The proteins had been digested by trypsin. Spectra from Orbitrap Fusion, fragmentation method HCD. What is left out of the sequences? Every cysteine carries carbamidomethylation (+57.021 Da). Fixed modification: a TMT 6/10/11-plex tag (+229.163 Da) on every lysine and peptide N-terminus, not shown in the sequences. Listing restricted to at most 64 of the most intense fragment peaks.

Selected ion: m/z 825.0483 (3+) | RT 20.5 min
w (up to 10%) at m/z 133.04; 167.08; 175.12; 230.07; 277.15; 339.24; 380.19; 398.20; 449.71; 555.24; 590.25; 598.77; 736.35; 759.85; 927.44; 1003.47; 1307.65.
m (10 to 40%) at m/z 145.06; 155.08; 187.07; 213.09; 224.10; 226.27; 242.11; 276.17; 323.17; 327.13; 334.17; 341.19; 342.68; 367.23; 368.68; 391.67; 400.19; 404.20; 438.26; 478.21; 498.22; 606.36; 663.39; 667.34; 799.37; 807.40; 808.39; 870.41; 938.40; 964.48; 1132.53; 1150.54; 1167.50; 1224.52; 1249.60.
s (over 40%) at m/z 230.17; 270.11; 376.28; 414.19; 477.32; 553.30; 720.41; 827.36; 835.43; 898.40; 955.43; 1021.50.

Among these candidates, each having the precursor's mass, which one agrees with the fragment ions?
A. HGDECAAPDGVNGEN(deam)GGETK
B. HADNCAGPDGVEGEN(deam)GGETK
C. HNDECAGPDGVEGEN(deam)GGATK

B: HADNCAGPDGVEGEN(deam)GGETK. The number of matched b and y ions is 9 for A, 25 for B and 3 for C.

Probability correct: 0.99
Peak labels: 133.04 = imm. C(cam), 155.08 = internal-GP, 187.07 = internal-AD, 213.09 = internal-PD, 230.07 = internal-DN, 230.17 = cleaved tag, 270.11 = internal-GPD, 277.15 = b3++, 327.13 = internal-GPDG, 334.17 = b4++, 339.24 = a1+, 367.23 = b1+, 376.28 = y1+, 414.19 = b5++, 438.26 = b2+, 449.71 = b6++, 477.32 = y2+, 478.21 = b7++, 498.22 = internal-PDGVE, 553.30 = b3+, 555.24 = internal-PDGVEG, 606.36 = y3+, 663.39 = y4+, 667.34 = b4+, 720.41 = y5+, 759.85 = y13++, 799.37 = a5+, 827.36 = b5+, 835.43 = y6+, 870.41 = a6+, 898.40 = b6+, 938.40 = b7-NH3+, 955.43 = b7+, 964.48 = y7+, 1003.47 = y8-H2O+, 1021.50 = y8+, 1132.53 = y9-H2O+, 1150.54 = y9+, 1167.50 = b9+, 1224.52 = b10+, 1249.60 = y10+